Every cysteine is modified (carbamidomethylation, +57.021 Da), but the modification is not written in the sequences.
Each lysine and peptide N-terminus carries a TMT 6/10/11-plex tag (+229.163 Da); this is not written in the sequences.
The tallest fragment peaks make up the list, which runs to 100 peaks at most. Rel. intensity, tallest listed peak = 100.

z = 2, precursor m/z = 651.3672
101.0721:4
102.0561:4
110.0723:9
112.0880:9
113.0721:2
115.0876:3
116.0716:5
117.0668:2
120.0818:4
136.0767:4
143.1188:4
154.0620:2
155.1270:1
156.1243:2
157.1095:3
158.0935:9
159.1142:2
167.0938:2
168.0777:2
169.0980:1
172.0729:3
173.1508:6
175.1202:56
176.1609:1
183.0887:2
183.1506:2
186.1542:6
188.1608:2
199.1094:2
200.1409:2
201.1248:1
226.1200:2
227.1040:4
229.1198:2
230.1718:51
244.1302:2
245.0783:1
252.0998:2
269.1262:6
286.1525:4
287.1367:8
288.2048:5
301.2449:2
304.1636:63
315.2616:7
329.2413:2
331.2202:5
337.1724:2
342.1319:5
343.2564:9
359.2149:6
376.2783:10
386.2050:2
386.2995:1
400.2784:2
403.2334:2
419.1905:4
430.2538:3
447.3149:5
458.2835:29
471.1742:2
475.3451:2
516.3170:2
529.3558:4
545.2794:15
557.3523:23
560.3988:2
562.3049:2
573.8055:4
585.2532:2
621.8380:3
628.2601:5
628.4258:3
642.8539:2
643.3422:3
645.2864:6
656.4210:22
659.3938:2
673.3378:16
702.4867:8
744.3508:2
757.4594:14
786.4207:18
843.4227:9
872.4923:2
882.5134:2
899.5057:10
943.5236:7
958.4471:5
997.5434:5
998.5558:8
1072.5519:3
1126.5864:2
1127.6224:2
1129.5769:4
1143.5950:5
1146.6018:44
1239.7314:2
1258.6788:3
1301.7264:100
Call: EADQLLVER, 0.99
Calculated monoisotopic mass: 1300.7190 Da; Precursor error: +0.7 ppm; Explained intensity: 54%; Bond coverage: 8 of 8; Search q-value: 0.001; Source protein: RNA polymerase sigma factor (rpoE1, Q0K8M5); Position in protein: 5-13; Taxon: Cupriavidus necator; Residues the ladder does not order: none
Annotated peaks:
1301.7264: prec
304.1636: y2
175.1202: y1
230.1718: whole tag
786.4207: b5
673.3378: b4
545.2794: b3
757.4594: y6
899.5057: b6
112.0880: Imm-R-NH3
158.0935: y1-NH3
287.1367: y2-NH3
943.5236: y8
359.2149: b1
331.2202: a1
102.0561: Imm-E
286.1525: y2-H2O
101.0721: Imm-Q
157.1095: y1-H2O
430.2538: b2
403.2334: y3
642.8539: prec-NH3^2
872.4923: y7
386.2050: y3-NH3
516.3170: y4
1127.6224: b8

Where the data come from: In terms of species, the sample is from Cupriavidus necator H16. Experimental condition: strain: H16; material: cells. Proteolytic enzyme: trypsin. The mass spectrometer was Q Exactive. The peak lists were processed by MaxQuant, which moves fragments of known charge to their 1+ m/z.